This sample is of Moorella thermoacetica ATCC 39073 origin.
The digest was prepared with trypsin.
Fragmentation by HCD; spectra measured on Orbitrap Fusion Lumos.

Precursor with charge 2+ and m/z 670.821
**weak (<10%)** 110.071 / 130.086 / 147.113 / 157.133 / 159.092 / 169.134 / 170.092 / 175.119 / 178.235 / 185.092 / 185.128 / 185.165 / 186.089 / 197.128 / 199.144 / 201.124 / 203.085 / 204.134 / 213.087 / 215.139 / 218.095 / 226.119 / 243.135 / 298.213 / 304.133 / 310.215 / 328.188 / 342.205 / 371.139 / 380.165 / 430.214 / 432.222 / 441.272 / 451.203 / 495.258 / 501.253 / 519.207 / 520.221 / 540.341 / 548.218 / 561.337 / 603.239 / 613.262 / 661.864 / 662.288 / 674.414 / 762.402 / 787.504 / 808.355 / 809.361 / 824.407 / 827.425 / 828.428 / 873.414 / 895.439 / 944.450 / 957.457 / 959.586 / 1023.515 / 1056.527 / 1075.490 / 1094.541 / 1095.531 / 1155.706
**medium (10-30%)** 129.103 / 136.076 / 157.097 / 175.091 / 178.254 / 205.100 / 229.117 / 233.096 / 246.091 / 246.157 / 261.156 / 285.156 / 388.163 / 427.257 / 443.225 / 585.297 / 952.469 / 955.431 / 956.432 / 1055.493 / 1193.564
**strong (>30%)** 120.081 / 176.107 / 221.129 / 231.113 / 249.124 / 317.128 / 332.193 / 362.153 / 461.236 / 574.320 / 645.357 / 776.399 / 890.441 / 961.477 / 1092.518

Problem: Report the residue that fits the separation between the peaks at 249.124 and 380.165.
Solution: The separation is 131.041, consistent with methionine (M) at residue mass 131.040.

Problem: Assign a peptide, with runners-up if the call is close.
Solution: FTMANMAIEAGGK
Posterior probability: 99%
Alternatives: none close

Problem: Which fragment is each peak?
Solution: F immonium = 120.08 | y1-H2O = 129.10 | y1-NH3 = 130.09 | y1 = 147.11 | int. AI-CO = 157.13 | int. MA-CO = 175.09 | int. AI = 185.13 | int. AN = 186.09 | int. MA = 203.09 | y2 = 204.13 | int. TM-CO = 205.10 | int. IE-CO = 215.14 | int. NM-CO = 218.10 | a2 = 221.13 | b2-H2O = 231.11 | int. TM = 233.10 | int. IE = 243.14 | int. NM = 246.09 | b2 = 249.12 | y3 = 261.16 | int. TMA = 304.13 | int. MAN = 317.13 | y4 = 332.19 | b3-H2O = 362.15 | b3 = 380.17 | int. ANMA = 388.16 | int. NMAI = 430.21 | y5-H2O = 443.23 | b4 = 451.20 | y5 = 461.24 | b5-NH3 = 548.22 | y6 = 574.32 | y7 = 645.36 | y8 = 776.40 | y9-NH3 = 873.41 | y9 = 890.44 | y10-NH3 = 944.45 | y10 = 961.48 | y11-NH3 = 1075.49 | y11 = 1092.52 | y12 = 1193.56
Probably co-isolated: GVQVFFNDADAR, charge 2, m/z 669.83; its peaks: b2 = 157.10 | y1 = 175.12 | y2 = 246.16 | b3 = 285.16 | y4 = 432.22 | y7 = 808.36 | y8 = 955.43